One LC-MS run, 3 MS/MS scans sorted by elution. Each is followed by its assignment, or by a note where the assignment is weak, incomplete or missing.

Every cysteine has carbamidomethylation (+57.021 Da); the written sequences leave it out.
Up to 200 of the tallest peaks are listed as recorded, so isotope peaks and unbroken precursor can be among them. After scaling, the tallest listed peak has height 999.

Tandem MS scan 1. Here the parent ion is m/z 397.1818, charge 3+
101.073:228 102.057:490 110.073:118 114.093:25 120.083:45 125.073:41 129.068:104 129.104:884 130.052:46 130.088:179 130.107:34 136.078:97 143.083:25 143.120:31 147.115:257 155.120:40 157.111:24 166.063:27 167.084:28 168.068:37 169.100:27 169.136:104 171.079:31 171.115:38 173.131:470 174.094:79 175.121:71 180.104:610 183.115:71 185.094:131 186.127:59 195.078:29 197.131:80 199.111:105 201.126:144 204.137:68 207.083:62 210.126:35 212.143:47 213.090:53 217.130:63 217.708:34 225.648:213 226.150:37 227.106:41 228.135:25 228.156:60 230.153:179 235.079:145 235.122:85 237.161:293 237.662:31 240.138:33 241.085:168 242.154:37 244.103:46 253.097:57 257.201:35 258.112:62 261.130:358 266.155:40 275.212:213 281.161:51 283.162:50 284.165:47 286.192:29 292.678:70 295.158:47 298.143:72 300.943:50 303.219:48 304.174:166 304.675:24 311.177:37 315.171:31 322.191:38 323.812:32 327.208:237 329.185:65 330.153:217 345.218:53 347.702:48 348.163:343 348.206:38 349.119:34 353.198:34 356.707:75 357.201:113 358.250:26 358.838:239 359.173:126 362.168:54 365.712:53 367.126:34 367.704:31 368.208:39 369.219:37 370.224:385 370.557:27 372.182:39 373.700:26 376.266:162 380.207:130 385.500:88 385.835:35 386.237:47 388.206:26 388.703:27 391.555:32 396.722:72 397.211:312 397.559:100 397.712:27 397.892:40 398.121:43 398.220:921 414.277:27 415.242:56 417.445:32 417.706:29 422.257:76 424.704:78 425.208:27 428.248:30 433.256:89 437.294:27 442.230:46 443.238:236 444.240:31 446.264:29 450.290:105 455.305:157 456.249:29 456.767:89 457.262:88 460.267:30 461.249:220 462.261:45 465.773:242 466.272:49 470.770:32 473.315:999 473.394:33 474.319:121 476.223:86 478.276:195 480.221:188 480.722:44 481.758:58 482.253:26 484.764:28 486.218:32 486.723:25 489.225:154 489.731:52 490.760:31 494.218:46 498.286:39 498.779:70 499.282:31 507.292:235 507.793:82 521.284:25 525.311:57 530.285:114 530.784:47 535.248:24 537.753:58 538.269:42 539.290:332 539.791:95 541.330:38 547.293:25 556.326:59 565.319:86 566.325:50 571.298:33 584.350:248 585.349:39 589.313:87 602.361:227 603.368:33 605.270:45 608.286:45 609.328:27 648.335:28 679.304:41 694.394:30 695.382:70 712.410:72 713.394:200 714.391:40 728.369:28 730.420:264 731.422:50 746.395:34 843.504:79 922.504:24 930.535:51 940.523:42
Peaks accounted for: y1 +K at 147.12, y2 +R at 303.22, y3 +F at 450.29, y3(2+) at 225.65, y4 +D at 565.32, y4(2+) at 283.16, y7(2+) +N(-nh3)GE at 424.70, y8(2+) +E at 489.23, y9(2+) +P at 537.75, y9(3+) at 358.84, b2 +DP at 213.09, y1-H2O at 129.10, y1-NH3 at 130.09, y2-NH3 at 286.19, y8-H2O(2+) at 480.22, b2-H2O at 195.08, a2 at 185.09, imm. E at 102.06, imm. F at 120.08, y1-H2O+i at 130.11, y3(2+)+i at 226.15, y9(3+)+i at 359.17, y7(2+)+i at 425.21, y8-H2O(2+)+i at 480.72, y8(2+)+i at 489.73, y4+i at 566.33
Best hit: DPEN(-nh3)GEDFRK - about even
Observed mass: 1188.524 Da

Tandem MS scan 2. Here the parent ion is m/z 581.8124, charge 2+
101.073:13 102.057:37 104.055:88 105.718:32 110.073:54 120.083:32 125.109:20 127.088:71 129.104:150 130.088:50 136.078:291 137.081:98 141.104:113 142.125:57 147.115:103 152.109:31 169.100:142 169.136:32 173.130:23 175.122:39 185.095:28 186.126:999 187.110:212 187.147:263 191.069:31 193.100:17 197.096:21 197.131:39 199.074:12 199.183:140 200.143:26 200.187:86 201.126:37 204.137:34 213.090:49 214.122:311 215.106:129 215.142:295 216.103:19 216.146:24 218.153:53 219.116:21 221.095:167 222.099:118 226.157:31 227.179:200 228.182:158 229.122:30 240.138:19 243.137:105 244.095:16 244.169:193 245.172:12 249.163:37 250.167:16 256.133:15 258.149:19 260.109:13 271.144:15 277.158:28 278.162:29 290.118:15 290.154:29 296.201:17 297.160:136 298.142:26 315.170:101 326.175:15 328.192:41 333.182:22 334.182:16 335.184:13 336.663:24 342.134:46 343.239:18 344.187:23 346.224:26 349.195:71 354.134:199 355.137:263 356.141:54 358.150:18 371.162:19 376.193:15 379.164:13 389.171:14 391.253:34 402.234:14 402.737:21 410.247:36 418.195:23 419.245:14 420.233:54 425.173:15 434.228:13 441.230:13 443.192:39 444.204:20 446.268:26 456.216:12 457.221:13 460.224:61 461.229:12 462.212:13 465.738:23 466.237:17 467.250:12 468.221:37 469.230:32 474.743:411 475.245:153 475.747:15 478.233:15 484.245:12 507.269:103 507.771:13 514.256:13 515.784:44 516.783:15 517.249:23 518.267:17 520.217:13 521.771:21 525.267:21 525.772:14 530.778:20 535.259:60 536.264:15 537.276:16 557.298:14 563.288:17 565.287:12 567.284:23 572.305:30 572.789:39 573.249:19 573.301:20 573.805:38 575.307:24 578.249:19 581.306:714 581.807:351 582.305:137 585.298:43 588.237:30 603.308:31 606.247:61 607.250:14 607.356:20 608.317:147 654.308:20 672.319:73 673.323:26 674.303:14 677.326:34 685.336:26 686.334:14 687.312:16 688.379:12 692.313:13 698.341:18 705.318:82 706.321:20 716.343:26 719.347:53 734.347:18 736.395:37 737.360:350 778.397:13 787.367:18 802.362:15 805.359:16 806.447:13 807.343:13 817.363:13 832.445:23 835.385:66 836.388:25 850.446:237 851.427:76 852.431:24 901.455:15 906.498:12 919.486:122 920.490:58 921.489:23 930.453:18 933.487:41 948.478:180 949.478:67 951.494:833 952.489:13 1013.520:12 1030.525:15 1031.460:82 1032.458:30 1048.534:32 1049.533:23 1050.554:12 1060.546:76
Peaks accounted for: y1 +K at 147.12, y2 +G at 204.14, y3 +E at 333.18, y4 +L at 446.27, y5 +E at 575.31, y8 +GSI at 832.45, y9 +S at 919.49, y10 +E at 1048.53, b2 +IE at 243.14, y1-H2O at 129.10, y1-NH3 at 130.09, y2-H2O at 186.13, y2-NH3 at 187.11, y3-H2O at 315.17, y5-H2O at 557.30, y10-H2O at 1030.53, b5-H2O at 456.22, b7-H2O at 698.34, a2 at 215.14, parent-H2O(2+) at 572.31, imm. E at 102.06, a2+i at 216.15, y9+i at 920.49, y9+2i at 921.49, y10+i at 1049.53
Best hit: IESGSIELEGK selected as M+1 - highly likely
Calculated mass: 1160.5925 Da | Intensity explained: 19% | Observed mass: 1161.610 Da (M+1 peak)

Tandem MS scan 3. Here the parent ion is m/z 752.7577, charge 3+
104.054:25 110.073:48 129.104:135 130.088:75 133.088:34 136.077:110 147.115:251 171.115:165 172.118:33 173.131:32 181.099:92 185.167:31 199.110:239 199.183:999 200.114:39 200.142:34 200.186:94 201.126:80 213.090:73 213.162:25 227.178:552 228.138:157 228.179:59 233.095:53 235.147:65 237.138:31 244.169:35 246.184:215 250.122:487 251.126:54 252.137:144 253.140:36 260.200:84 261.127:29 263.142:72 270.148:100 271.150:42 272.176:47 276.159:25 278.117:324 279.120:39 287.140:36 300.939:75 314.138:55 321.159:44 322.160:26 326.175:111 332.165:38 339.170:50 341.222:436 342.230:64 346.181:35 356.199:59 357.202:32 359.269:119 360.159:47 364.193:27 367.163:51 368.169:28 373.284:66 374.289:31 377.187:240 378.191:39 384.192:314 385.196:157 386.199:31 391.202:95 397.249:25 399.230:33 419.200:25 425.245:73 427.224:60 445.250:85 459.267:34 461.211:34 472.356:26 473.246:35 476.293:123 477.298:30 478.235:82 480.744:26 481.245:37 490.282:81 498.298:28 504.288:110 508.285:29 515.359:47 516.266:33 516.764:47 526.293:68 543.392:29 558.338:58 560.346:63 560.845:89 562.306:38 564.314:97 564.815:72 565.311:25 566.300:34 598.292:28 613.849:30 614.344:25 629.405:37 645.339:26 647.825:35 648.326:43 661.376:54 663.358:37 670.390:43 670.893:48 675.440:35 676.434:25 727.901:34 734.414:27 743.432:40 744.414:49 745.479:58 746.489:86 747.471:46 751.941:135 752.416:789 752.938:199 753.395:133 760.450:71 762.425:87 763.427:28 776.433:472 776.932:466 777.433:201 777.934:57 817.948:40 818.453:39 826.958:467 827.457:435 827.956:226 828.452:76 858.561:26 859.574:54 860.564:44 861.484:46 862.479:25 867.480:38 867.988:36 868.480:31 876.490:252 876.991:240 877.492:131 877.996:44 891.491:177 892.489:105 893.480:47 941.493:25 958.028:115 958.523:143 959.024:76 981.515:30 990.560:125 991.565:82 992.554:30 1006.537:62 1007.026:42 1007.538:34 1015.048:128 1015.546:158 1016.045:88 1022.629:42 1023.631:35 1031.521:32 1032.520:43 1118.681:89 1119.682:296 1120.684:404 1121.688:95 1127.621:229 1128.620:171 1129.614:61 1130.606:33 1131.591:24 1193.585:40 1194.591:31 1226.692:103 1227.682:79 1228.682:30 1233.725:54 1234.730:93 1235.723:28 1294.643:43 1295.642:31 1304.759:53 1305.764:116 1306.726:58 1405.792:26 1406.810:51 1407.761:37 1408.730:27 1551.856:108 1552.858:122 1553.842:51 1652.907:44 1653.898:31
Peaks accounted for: y1 +K at 147.12, y2 +V at 246.18, y3 +I at 359.27, y5 +GV at 515.36, y6 +N at 629.41, y7 +M at 760.45, y8 +M at 891.49, y9 +V at 990.56, y10 +H at 1127.62, y10(2+) at 564.31, y11 +V at 1226.69, y11(2+) at 613.85, y12(2+) +I at 670.39, y13(2+) +D at 727.90, y14 +P at 1551.86, y14(2+) at 776.43, y15 +T at 1652.91, y15(2+) at 826.96, y16(2+) +V at 876.49, y17(2+) +Y at 958.03, y18(2+) +N at 1015.05, b2 +LL at 227.18, b3 +N at 341.22, b4 +Y at 504.29, y1-H2O at 129.10, y1-NH3 at 130.09, y15-H2O(2+) at 817.95, y16-H2O(2+) at 867.48, y18-NH3(2+) at 1006.54, a2 at 199.18, a4 at 476.29, int(TP-CO) at 171.12, int(VT-CO) at 173.13, int(TP-H2O) at 181.10, int(IV-CO) at 185.17, int(TP) at 199.11, int(LN-CO) at 200.14, int(VT) at 201.13, int(PD) at 213.09, int(IV) at 213.16, int(LN) at 228.14, int(YV-CO) at 235.15, int(VH) at 237.14, int(NY-CO) at 250.12, int(YV) at 263.14, int(NY) at 278.12, int(TPD) at 314.14, int(PDI) at 326.18, int(YVT-H2O) at 346.18, int(YVT) at 364.19, int(NYV) at 377.19, int(LNY) at 391.20, int(PDIV) at 425.25, int(TPDI) at 427.22, int(NYVT) at 478.24, int(PDIVH) at 562.31, int(PDIVHV) at 661.38, imm. M at 104.05, imm. H at 110.07, imm. Y at 136.08, int(TP-CO)+i at 172.12, int(TP)+i at 200.11, a2+i at 200.19, b2+i at 228.18, int(NY-CO)+i at 251.13, int(NY)+i at 279.12, int(NYV)+i at 378.19, a4+i at 477.30, y10(2+)+i at 564.82, y12(2+)+i at 670.89, y14(2+)+i at 776.93, y14(2+)+2i at 777.43, y14(2+)+3i at 777.93, y15-H2O(2+)+i at 818.45, y15(2+)+i at 827.46, y15(2+)+2i at 827.96, y15(2+)+3i at 828.45, y16-H2O(2+)+i at 867.99, y16(2+)+i at 876.99, y16(2+)+2i at 877.49, y16(2+)+3i at 878.00, y8+i at 892.49, y17(2+)+i at 958.52, y17(2+)+2i at 959.02, y9+i at 991.57, y18(2+)+i at 1015.55, y18(2+)+2i at 1016.05, y10+i at 1128.62, y14+i at 1552.86, y15+i at 1653.90
Best hit: LLNYVTPDIVHVMMNGVIVK selected as M+1 - almost certain
Calculated mass: 2254.2218 Da | Intensity explained: 63% | Observed mass: 2255.251 Da (M+1 peak)

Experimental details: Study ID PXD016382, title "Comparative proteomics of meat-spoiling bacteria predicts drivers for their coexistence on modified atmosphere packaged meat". The sample: material: bacterial cells; medium: meat simulation medium; time: exponential growth phase. Protein cleavage by trypsin. Instrument: Q Exactive HF-X (fragmentation by HCD).